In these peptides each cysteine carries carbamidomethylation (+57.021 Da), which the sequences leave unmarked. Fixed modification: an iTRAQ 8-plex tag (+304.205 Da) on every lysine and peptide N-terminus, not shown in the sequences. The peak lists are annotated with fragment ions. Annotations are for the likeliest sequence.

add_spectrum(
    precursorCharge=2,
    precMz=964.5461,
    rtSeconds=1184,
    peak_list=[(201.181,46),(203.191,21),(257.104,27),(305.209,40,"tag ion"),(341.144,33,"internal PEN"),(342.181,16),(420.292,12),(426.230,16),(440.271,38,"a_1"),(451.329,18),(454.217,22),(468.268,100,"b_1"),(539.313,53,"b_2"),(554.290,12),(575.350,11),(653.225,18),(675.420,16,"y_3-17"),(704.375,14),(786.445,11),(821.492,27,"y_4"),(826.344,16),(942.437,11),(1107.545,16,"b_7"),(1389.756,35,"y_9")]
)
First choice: YAPENLDEQIK - strong
Calculated mass: 1927.0512 Da | Matched intensity: 57% | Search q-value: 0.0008 | Measured neutral mass: 1927.078 Da

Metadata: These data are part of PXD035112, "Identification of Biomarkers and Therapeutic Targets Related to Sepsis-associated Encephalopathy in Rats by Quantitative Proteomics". Sample source (organism): Rattus norvegicus. Recorded for this sample: strain: Sprague-Dawley; material: whole brain tissue; time: 24 h after surgery; mixed groups: cecal ligation and puncture sepsis and sham surgery. Digested with trypsin. Source instrument: TripleTOF 5600.